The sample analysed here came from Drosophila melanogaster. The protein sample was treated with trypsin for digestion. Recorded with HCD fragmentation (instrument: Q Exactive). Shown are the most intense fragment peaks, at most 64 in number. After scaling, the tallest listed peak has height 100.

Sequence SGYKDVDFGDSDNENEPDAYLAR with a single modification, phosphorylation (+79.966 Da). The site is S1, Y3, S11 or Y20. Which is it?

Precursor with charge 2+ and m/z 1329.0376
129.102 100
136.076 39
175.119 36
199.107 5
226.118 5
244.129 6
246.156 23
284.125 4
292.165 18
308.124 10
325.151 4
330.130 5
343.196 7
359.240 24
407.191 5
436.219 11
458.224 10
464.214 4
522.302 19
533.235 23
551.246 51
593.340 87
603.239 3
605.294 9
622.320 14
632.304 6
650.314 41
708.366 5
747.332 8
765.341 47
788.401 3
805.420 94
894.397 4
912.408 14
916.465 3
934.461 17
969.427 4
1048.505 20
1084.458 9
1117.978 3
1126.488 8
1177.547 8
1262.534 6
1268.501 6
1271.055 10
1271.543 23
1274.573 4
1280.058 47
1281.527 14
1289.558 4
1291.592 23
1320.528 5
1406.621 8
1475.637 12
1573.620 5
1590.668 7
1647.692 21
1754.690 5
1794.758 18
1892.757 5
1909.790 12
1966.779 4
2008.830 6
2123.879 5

The answer is S11, corresponding to SGYKDVDFGDS[+79.9663]DNENEPDAYLAR. b5 at 551.246, b6 at 650.314 and b7 at 765.341: consistent with S11, not with Y3. The site that agrees with y5 at 593.340, y7 at 805.420 and y11 at 1291.592 is S11 and not Y20. The evidence from b5 at 551.246, b6 at 650.314 and b7 at 765.341 fits S11 and not S1.

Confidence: very strong, 99%
Annotated peaks: [(136.076, "immonium Y"), (175.119, "y1"), (244.129, "internal KD"), (246.156, "y2"), (284.125, "internal PDA"), (292.165, "internal YK"), (308.124, "b3"), (330.130, "internal DVD"), (343.196, "internal KDV"), (359.240, "y3"), (407.191, "internal YKD"), (436.219, "b4"), (458.224, "internal KDVD"), (464.214, "internal GYKD"), (522.302, "y4"), (533.235, "b5-H2O"), (551.246, "b5"), (593.340, "y5"), (622.320, "a6"), (632.304, "b6-H2O"), (650.314, "b6"), (708.366, "y6"), (747.332, "b7-H2O"), (765.341, "b7"), (805.420, "y7"), (894.397, "b8-H2O"), (912.408, "b8"), (934.461, "y8"), (969.427, "b9"), (1048.505, "y9"), (1084.458, "b10"), (1126.488, "y20-H3PO4(2+)"), (1177.547, "y10"), (1268.501, "b12-H3PO4"), (1274.573, "y11-NH3"), (1280.058, "parent-H3PO4(2+)"), (1291.592, "y11"), (1320.528, "parent-NH3(2+)"), (1406.621, "y12"), (1475.637, "y13-H3PO4"), (1573.620, "y13"), (1590.668, "y14-H3PO4"), (1647.692, "y15-H3PO4"), (1754.690, "b16-H3PO4"), (1794.758, "y16-H3PO4"), (1909.790, "y17-H3PO4"), (2123.879, "y19-H3PO4")]